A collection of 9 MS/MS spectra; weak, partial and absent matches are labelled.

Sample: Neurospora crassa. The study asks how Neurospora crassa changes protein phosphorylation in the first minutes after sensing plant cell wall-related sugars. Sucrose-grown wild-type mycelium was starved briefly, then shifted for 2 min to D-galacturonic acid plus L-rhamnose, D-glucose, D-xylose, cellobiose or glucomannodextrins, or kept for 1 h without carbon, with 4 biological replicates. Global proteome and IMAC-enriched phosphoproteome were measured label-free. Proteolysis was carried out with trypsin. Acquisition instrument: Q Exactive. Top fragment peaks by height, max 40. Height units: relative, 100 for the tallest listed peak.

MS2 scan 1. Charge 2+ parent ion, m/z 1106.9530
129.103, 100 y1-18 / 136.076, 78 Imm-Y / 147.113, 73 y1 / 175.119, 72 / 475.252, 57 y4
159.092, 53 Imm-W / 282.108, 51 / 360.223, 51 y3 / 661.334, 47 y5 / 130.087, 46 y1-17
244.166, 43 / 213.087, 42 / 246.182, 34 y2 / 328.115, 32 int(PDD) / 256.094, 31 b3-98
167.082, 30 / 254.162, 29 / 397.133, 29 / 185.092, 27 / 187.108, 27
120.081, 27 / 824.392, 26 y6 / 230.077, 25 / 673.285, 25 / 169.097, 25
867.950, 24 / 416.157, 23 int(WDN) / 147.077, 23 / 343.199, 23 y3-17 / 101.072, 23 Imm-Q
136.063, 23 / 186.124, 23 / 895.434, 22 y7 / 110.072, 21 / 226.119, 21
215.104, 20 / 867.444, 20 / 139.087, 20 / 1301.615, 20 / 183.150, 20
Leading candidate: ADS[+79.9663]PDDTKDYQAYWDNVK picked at isotope +2 [0.60]; or ADSPDDT[+79.9663]KDYQAYWDNVK picked at isotope +2 [0.25]; or none of these [0.15]
The site of the modification is ambiguous.

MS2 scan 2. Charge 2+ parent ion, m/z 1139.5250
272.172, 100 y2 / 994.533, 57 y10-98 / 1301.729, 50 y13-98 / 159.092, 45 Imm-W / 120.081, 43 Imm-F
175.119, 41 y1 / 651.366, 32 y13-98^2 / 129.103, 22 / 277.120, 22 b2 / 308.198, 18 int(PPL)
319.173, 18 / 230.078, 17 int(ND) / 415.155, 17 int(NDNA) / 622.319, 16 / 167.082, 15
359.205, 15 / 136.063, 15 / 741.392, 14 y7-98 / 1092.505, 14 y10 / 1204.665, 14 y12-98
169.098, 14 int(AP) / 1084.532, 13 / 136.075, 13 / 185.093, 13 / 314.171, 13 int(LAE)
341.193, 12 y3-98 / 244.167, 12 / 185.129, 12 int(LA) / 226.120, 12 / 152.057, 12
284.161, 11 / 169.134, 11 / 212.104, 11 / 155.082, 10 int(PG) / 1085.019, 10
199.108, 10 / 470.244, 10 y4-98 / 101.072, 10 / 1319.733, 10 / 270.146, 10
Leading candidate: FEWNDNAPPLPGVSLAES[+79.9663]PR picked at isotope +2 [0.70]; or FEWNDNAPPLPGVS[+79.9663]LAESPR picked at isotope +2 [0.15]
The site of the modification is ambiguous.

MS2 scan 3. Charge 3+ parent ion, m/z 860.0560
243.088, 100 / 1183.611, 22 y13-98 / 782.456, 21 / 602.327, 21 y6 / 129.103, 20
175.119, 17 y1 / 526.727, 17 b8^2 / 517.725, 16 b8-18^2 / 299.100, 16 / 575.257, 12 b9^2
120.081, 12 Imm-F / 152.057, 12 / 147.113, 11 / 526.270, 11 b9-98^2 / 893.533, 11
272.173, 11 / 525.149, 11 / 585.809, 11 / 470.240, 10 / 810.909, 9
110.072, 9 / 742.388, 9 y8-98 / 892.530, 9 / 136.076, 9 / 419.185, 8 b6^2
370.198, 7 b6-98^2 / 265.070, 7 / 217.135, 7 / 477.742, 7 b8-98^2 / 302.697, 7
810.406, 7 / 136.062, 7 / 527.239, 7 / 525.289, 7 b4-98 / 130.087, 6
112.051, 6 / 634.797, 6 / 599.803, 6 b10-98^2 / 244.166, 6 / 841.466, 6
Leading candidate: RRET[+79.9663]VDTNPFPSSAVAS[+79.9663]PTTAGR picked at isotope +1 [0.85]; or none of these [0.15]
Backbone bonds with an ion: 5 of 22

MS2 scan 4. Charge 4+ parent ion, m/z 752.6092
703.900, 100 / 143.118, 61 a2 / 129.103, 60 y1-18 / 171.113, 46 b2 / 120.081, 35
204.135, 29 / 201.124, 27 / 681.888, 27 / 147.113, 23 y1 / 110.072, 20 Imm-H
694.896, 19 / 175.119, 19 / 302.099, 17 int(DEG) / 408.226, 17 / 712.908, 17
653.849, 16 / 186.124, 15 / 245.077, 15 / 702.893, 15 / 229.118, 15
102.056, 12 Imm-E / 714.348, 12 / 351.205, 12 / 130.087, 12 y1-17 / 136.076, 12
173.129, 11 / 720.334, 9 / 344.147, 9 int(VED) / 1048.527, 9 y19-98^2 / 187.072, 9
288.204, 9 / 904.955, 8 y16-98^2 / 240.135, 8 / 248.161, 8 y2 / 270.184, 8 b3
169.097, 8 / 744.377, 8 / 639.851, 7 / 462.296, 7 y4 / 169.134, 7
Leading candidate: AVVEDEGISLSPDS[+79.9663]PKKTEHTEDLTTK picked at isotope +1 [0.55]; or AVVEDEGISLSPDSPKKT[+79.9663]EHTEDLTTK picked at isotope +1 [0.10]; or AVVEDEGISLS[+79.9663]PDSPKKTEHTEDLTTK picked at isotope +1 [0.10]; or AVVEDEGISLSPDSPKKTEHT[+79.9663]EDLTTK picked at isotope +1 [0.10]; or none of these [0.15]
The site of the modification is ambiguous.

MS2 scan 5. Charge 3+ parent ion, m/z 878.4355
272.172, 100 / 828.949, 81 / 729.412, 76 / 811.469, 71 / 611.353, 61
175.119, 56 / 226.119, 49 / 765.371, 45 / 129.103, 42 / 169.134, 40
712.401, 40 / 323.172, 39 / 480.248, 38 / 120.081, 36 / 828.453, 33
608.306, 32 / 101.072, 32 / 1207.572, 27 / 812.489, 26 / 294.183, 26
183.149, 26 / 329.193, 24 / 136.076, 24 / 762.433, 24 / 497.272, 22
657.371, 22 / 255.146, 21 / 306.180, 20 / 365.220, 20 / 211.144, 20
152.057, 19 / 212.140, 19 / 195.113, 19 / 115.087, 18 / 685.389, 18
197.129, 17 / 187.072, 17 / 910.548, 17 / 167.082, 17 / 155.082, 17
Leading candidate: not identified

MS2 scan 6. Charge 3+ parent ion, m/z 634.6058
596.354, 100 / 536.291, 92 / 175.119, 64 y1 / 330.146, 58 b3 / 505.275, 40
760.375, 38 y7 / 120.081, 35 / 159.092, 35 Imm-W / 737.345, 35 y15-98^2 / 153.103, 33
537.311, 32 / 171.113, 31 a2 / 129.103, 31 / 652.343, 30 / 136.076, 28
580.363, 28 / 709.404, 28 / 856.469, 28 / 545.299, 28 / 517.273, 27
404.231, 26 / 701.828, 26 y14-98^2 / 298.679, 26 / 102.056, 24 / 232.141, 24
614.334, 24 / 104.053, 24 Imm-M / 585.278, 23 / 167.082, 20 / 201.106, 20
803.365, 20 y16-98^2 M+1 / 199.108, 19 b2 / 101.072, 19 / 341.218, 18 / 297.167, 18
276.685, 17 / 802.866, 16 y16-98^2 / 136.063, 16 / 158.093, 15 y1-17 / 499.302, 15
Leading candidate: TPMAS[+79.9663]GGSDRTPAWGSSR picked at isotope +1 [0.40]; or TPMASGGSDRT[+79.9663]PAWGSSR picked at isotope +1 [0.35]; or TPMASGGS[+79.9663]DRTPAWGSSR picked at isotope +1 [0.10]
The site of the modification is ambiguous.

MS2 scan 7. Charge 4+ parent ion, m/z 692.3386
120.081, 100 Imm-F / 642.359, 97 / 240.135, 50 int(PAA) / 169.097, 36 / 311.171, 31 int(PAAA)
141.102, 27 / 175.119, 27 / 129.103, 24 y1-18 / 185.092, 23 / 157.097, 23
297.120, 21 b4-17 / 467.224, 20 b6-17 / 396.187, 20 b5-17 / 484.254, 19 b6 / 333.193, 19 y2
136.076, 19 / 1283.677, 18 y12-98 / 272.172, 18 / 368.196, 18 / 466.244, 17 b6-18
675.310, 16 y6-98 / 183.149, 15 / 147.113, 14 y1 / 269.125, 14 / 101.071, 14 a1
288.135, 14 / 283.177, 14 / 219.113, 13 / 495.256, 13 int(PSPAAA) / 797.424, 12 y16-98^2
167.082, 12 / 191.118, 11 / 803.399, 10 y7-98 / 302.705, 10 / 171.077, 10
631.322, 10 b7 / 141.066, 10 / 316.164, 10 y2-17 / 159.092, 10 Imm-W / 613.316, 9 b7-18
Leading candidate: QGGAVAFASTPSPAAAPIAAQKS[+79.9663]GSEWK picked at isotope +1 [0.45]; or QGGAVAFASTPSPAAAPIAAQKSGS[+79.9663]EWK picked at isotope +1 [0.40]
The site of the modification is ambiguous.

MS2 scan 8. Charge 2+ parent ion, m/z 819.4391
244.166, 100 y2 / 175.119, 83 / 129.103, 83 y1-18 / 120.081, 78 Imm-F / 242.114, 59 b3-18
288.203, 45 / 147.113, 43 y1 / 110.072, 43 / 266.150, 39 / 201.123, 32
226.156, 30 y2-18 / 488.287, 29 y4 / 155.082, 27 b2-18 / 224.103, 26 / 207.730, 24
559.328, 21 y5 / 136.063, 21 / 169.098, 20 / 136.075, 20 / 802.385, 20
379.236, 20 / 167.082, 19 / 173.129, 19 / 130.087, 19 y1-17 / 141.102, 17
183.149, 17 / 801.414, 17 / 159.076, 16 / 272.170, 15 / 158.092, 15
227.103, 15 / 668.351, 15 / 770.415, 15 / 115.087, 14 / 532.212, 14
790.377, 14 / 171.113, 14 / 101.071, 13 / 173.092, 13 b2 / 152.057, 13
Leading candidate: ATSLT[+79.9663]SPVLKAPFPK picked at isotope +1 [0.35]; or ATSLTS[+79.9663]PVLKAPFPK picked at isotope +1 [0.35]; or ATS[+79.9663]LTSPVLKAPFPK picked at isotope +1 [0.10]; or none of these [0.20]
The site of the modification is ambiguous.

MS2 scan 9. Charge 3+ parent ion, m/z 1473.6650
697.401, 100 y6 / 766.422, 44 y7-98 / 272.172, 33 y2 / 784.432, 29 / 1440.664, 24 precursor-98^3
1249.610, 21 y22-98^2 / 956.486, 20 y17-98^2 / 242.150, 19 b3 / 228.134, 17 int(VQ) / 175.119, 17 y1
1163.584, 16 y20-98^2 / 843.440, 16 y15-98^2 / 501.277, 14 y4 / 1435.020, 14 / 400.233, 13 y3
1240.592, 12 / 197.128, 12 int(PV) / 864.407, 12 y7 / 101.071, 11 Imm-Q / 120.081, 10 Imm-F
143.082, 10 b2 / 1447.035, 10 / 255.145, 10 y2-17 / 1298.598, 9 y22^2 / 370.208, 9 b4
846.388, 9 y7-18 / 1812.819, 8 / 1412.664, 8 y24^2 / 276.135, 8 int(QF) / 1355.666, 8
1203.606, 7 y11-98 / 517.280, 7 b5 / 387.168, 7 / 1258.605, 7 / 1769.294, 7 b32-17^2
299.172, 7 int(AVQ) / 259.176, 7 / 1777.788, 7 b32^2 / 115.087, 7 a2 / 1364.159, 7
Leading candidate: AAVQFGAFSLNEEDDIDGDREEPETRPQPPQDS[+79.9663]PVTQPR picked at isotope +1 [0.80]; or AAVQFGAFSLN[+0.9840]EEDDIDGDREEPETRPQPPQDS[+79.9663]PVTQPR [0.05]
A deamidated peptide is hard to tell from a heavier isotope of the unmodified one.